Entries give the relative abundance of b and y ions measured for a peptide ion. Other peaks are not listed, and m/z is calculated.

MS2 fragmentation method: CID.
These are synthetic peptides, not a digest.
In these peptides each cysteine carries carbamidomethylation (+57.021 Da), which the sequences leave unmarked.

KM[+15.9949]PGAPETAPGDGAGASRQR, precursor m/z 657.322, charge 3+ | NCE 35
276.138 3 b2
373.190 2 b3
401.718 11 y8++
536.268 2 y11++
622.311 3 y13++
735.358 24 y15++
770.877 3 y16++
799.388 5 y17++
802.428 6 y8
847.914 100 y18++
921.432 8 y19++
1168.530 2 b12

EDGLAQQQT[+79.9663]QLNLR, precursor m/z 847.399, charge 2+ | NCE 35
245.077 2 b2
288.203 33 y2
302.098 4 b3
402.246 82 y3
415.182 7 b4
476.734 1 y7++
486.219 13 b5
515.330 100 y4
604.793 14 y9++
614.278 19 b6
640.311 59 y10++
643.389 58 y5
696.853 23 y11++
725.364 66 y12++
742.337 27 b7
782.878 3 y13++
824.403 75 y6
870.395 16 b8
952.461 31 y7
1051.409 2 b9
1080.520 10 y8
1179.468 13 b10
1208.578 13 y9
1279.615 41 y10
1292.552 19 b11
1406.595 14 b12
1519.679 11 b13

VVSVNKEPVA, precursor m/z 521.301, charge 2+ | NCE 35
189.123 1 y2
199.144 22 b2
286.176 26 y3
385.245 4 b4
415.219 3 y4
422.232 11 y8++
427.243 56 b8++
471.766 5 y9++
476.777 100 b9++
499.287 6 b5
543.314 5 y5
627.382 5 b6
657.357 32 y6
756.425 48 y7
843.457 93 y8
853.478 8 b8
952.546 3 b9

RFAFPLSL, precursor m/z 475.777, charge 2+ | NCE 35
219.134 54 y2
310.171 8 b5++
332.218 3 y3
366.713 9 b6++
375.214 4 b3
410.229 72 b7++
429.271 53 y4
522.282 59 b4
576.339 4 y5
619.335 1 b5
732.419 100 b6
819.451 39 b7